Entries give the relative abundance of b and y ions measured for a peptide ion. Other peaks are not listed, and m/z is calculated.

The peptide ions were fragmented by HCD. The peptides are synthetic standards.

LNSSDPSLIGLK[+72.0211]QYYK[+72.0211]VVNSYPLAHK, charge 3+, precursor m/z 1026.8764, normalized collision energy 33
147.113 468 y1
228.134 999 b2
284.172 187 y2
315.166 217 b3
355.209 135 y3
517.225 164 b5
565.346 773 y5
728.409 141 y6
814.394 190 b8
927.478 188 b9
929.484 597 y8
984.500 153 b10
1028.552 659 y9
1127.621 646 y10
1281.702 429 y21 2+
1327.737 360 y11
1490.800 298 y12
1653.864 312 y13

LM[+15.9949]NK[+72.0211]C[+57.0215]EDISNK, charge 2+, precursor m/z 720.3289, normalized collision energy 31
147.113 999 y1
261.127 639 b2
261.156 400 y2
348.188 499 y3
375.170 725 b3
461.272 400 y4
575.286 167 b4
576.299 338 y5
705.341 245 y6

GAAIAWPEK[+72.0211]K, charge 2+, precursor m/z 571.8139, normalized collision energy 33
129.066 17 b2
147.113 80 y1
200.103 205 b3
313.187 37 b4
347.229 7 y2
380.205 4 y5 2+
384.224 60 b5
573.324 137 y4
759.404 999 y5
943.525 567 y7
1014.562 103 y8

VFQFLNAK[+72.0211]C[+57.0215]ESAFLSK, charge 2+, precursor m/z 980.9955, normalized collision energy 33
147.113 168 y1
234.145 535 y2
247.144 437 b2
347.229 337 y3
375.203 999 b3
494.297 356 y4
522.271 231 b4
565.334 202 y5
635.355 58 b5
652.366 310 y6
749.398 33 b6
781.409 201 y7
820.435 89 b7
931.461 12 y15 2+
1020.551 32 b8
1180.582 30 b9

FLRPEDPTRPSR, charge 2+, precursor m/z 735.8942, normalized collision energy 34
175.119 185 y1
261.160 46 b2
357.206 65 y6 2+
359.204 39 y3
417.261 168 b3
527.767 46 y9 2+
643.356 54 b5
648.838 31 b11 2+
713.405 523 y6
758.383 999 b6
828.432 60 y7
1054.528 86 y9

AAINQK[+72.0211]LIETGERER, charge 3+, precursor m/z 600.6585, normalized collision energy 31
143.081 214 b2
175.119 180 y1
230.635 18 y3 2+
256.166 99 b3
304.162 19 y2
323.667 6 y5 2+
370.208 41 b4
374.191 96 y6 2+
438.712 68 y7 2+
460.263 46 y3
495.254 162 y8 2+
498.267 23 b5
551.796 272 y9 2+
589.305 19 y4
646.327 2 y5
651.854 400 y10 2+
698.383 9 b6
715.884 312 y11 2+
747.374 43 y6
772.905 999 y12 2+
811.467 6 b7
813.428 11 b14 2+
829.447 358 y13 2+
864.966 39 y14 2+
876.417 26 y7
989.501 5 y8
1102.585 11 y9

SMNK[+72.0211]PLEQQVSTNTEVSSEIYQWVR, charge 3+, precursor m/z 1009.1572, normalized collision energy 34
175.119 380 y1
219.080 124 b2
274.187 164 y2
333.123 86 b3
460.267 315 y3
533.239 547 b4
588.325 246 y4
630.292 44 b5
743.376 94 b6
751.389 626 y5
864.473 365 y6
872.418 117 b7
993.515 238 y7
1000.477 115 b8
1080.547 411 y8
1128.535 103 b9
1167.579 999 y9
1227.604 138 b10
1266.648 495 y10
1395.690 190 y11
1496.738 135 y12
1610.781 77 y13
1798.861 76 y15

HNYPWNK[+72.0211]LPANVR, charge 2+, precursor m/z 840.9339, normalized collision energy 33
175.119 151 y1
252.109 653 b2
274.187 32 y2
415.172 293 b3
459.267 18 y4
556.320 399 y5
633.851 97 y10 2+
669.404 149 y6
715.383 38 y11 2+
772.404 23 y12 2+
812.347 21 b6
869.520 106 y7
983.563 132 y8
1012.464 24 b7
1125.548 42 b8
1169.643 100 y9
1266.695 999 y10
1429.759 342 y11
1543.802 147 y12